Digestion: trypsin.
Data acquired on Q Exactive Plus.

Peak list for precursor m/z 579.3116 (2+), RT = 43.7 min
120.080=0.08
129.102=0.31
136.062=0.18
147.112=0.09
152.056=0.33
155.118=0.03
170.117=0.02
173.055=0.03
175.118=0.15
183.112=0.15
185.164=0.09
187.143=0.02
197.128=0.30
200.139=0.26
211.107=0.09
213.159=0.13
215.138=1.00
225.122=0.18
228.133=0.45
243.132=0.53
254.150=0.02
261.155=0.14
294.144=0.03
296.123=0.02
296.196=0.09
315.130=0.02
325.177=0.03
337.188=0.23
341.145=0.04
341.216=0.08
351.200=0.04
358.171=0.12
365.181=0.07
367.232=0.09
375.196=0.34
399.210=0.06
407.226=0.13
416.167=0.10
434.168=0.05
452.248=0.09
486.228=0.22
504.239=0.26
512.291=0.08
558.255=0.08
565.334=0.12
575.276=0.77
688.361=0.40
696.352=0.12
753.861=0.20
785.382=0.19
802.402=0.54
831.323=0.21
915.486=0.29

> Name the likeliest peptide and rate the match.
ELLNLAENNK, very strong

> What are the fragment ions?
{"y1-H2O": 129.102, "y1": 147.112, "int. LN-CO": 200.139, "a2": 215.138, "b2-H2O": 225.122, "int. LN": 228.133, "b2": 243.132, "y2": 261.155, "int. AEN": 315.130, "int. LLN": 341.216, "y3-NH3": 358.171, "y3": 375.196, "b4-H2O": 452.248, "y4-H2O": 486.228, "y4": 504.239, "y5-NH3": 558.255, "b5-H2O": 565.334, "y5": 575.276, "y6": 688.361, "y7-NH3": 785.382, "y7": 802.402, "y8": 915.486}

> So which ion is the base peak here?
m/z 215.138 is labelled a2, which refers to the first 2 residues (EL), charge 1+, minus CO.